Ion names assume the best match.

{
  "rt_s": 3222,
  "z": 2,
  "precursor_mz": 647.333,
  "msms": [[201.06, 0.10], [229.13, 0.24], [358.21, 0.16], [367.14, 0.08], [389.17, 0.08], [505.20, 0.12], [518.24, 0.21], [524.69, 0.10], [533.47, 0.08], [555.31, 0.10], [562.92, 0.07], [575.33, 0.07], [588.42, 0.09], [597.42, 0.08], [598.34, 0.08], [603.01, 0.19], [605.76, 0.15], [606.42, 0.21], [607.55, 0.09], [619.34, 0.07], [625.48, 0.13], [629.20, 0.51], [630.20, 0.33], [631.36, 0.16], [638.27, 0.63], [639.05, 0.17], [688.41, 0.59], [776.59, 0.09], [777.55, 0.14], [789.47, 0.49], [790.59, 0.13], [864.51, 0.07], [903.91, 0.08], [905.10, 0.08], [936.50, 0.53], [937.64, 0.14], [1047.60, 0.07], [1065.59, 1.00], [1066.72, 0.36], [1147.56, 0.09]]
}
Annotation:
201.06: a(2)
229.13: b(2)
358.21: b(3)
389.17: y(3)
505.20: b(4)
518.24: y(4)
533.47: y(9)²⁺
606.42: b(5)
607.55: b(5)+i
631.36: y(5)
638.27: precursor-H2O²⁺
688.41: y(6)
789.47: y(7)
790.59: y(7)+i
936.50: y(8)
937.64: y(8)+i
1047.60: y(9)-H2O
1065.59: y(9)
1066.72: y(9)+i
1147.56: b(10)
Potential peptides:
- VEEFTGLEIEK [0.99]
Modified residues: none
Monoisotopic mass: 1292.6500 Da
Bond coverage: 8 of 10
From protein: Uncharacterized conserved protein YloU, alkaline shock protein (Asp23) family (SAMN02745229_02238, A0A1M5ZFP0)
Position in protein: 98-108
Taxon: Butyrivibrio fibrisolvens
Measured neutral mass: 1292.651 Da

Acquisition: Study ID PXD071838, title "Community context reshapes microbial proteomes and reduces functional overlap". The protease used was trypsin. Fragmentation | CID. MS2 resolution: low (0.5 m/z tolerance).